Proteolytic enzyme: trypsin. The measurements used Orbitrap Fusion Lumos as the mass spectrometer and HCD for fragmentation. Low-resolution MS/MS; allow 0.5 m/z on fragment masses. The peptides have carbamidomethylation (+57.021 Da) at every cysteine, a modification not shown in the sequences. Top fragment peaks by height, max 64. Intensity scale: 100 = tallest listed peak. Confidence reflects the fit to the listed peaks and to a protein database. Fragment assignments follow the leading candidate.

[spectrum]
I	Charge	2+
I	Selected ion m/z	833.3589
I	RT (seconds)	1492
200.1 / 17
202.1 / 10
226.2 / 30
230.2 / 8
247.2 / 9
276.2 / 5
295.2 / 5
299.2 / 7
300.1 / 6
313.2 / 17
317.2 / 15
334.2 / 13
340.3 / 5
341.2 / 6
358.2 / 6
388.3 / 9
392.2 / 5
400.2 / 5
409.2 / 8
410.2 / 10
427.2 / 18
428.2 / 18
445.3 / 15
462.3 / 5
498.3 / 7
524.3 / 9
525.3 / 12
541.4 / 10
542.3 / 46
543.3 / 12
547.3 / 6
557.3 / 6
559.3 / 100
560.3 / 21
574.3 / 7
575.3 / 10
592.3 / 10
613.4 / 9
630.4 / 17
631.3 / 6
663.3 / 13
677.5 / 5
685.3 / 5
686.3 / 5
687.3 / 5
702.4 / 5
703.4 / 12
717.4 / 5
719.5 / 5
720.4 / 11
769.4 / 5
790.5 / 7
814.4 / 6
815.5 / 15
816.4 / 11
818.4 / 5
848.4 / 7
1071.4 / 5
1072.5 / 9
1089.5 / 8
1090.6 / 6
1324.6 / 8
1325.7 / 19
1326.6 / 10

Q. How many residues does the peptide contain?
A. Its length is 16 residues.

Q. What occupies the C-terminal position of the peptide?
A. N, asparagine.

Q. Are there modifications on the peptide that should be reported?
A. Negative.

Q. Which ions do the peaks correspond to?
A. 247.2: y2, 334.2: y3, 462.3: y4, 559.3: y5, 630.4: y6, 717.4: y7, 818.4: y8, 317.2: b3, 388.3: b4, 445.3: b5, 592.3: b6, 720.4: b7, 848.4: b8, 230.2: y2-NH3, 541.4: y5-H2O, 542.3: y5-NH3, 613.4: y6-NH3, 299.2: b3-H2O, 427.2: b5-H2O, 574.3: b6-H2O, 575.3: b6-NH3, 702.4: b7-H2O, 703.4: b7-NH3, 1089.5: b11-H2O, 543.3: y5-NH3 isotope, 560.3: y5 isotope, 631.3: y6 isotope

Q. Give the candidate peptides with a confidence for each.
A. DSNAGFQQTSAPQSNN
P(correct): 0.99
Also possible: n/a

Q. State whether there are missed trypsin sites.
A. No.

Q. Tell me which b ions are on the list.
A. b3, b4, b5, b6, b7 and b8.

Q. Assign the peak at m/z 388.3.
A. The peak at m/z 388.3 comes from b4, that is, the first 4 residues (DSNA), charge 1+.

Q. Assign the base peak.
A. You are looking at y5 at m/z 559.3, which corresponds to the last 5 residues (PQSNN), charge 1+.